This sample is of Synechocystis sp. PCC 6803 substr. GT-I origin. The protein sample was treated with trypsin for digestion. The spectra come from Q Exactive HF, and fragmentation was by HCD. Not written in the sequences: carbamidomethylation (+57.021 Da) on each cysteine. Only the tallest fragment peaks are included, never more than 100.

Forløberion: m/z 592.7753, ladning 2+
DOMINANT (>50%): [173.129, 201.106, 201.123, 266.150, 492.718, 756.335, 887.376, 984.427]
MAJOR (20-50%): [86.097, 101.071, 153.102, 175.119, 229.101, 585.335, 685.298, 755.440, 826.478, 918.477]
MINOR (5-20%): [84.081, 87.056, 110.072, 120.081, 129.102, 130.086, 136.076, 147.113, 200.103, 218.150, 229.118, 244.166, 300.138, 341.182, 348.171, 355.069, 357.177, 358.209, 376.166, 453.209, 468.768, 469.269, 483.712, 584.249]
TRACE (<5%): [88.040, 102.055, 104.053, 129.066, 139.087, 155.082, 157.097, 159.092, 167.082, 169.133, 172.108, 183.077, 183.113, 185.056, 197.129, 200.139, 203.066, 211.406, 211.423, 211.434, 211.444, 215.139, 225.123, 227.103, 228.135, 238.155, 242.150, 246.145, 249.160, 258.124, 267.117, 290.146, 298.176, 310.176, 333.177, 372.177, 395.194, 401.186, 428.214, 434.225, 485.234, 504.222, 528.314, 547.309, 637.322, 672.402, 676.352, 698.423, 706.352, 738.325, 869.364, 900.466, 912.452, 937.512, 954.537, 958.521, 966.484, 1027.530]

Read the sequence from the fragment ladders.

The precursor sits at m/z 592.7753 with charge 2+, so the neutral mass is 1183.536 Da.

In the y series, reading runs from the C-terminus and begins at water plus a proton (19.018):
y1 175.119: +156.101 = R
y2 290.146: +115.027 = D
y3 453.209: +163.063 = Y
y4 584.249: +131.040 = M
y5 685.298: +101.049 = T
y6 756.335: +71.037 = A
y7 887.376: +131.041 = M
y8 984.427: +97.051 = P
Gap between the last y ion and the whole peptide (MH+): 200.12 = a mass that would fit L/I + S, or T + V

b ladder from the N-terminus, baseline proton = 1.007:
b2 201.123: +200.116 = a mass that would fit L/I + S, or T + V
b3 298.176: +97.053 = P

Sequence with mass gaps: [gap 200.116]PMATMYDR.

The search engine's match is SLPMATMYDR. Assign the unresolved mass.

200.116: SL, 200.116 by calculation
Calculated mass 1183.537 Da; observed 1183.536 Da.

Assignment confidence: secure
Peaks accounted for:
  175.119 y1
  290.146 y2
  453.209 y3
  584.249 y4
  685.298 y5
  756.335 y6
  887.376 y7
  984.427 y8
  492.718 y8++
  201.123 b2
  298.176 b3
  738.325 y6-H2O
  869.364 y7-H2O
  483.712 y8-H2O++
  183.113 b2-H2O
  173.129 a2
  201.106 int(PM-CO)
  229.101 int(PM)
  300.138 int(PMA)
  401.186 int(PMAT)
  86.097 immonium L/I
  88.040 immonium D
  104.053 immonium M
  136.076 immonium Y
Likely co-fragmented peptide: DLQAGLGGINPK [z=2] - y1 147.113, b2 229.118, y2 244.166, b3 357.177, y3 358.209, b4 428.214, b5 485.234, y5 528.314, y6 585.335, y7 698.423, y8 755.440, y9 826.478, y10 954.537